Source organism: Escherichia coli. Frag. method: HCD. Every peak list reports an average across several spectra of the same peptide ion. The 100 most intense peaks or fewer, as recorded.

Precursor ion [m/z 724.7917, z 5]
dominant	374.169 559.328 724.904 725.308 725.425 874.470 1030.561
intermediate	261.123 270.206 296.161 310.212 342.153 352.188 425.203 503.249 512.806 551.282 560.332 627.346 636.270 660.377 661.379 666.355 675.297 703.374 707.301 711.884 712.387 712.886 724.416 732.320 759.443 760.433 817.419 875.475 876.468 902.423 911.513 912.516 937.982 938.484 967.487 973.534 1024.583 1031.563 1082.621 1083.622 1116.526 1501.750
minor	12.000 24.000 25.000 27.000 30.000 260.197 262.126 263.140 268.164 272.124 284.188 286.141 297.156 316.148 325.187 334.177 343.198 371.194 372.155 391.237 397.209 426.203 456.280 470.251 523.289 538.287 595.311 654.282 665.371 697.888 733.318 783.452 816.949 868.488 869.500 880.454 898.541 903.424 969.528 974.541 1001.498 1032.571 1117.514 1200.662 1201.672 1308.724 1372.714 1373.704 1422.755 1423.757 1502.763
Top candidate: ITLQN[Deamidated]GKLNVPENPIIPYIEGDGIGVDVTPAMLK
Reliability: 50%
Close rivals: ITLQNGKLN[Deamidated]VPENPIIPYIEGDGIGVDVTPAMLK, probability 45%
Source protein: Isocitrate dehydrogenase [NADP] (icd, P08200)
Fragment ions (top candidate): 260.197 y2, 391.237 y3, 559.328 y5, 660.377 y6, 759.443 y7, 874.470 y8, 973.534 y9, 1030.561 y10, 1200.662 y12, 1372.714 y14, 1501.750 y15, 937.982 y18^2+, 456.280 b4, 1082.621 b10, 1308.724 b12, 1422.755 b13, 711.884 b13^2+, 816.949 b15^2+, 880.454 y17-H2O^2+, 1423.757 y27-H2O^2+, 310.212 b3-H2O, 703.374 b13-NH3^2+, 261.123 PY internal, 272.124 GVD internal, 286.141 DGI internal, 316.148 DVT internal, 325.187 NPI internal, 343.198 TLQ internal, 371.194 GVDV internal, 503.249 PYIE internal, 551.282 PENPI internal, 675.297 PYIEGD internal, 262.126 PY internal 13C, 560.332 y5 13C, 661.379 y6 13C, 712.387 b13^2+ 13C, 712.886 b13^2+ 13C2, 875.475 y8 13C, 876.468 y8 13C2, 938.484 y18^2+ 13C, 974.541 y9 13C, 1031.563 y10 13C, 1032.571 y10 13C2, 1083.622 b10 13C, 1201.672 y12 13C, 1373.704 y14 13C, 1502.763 y15 13C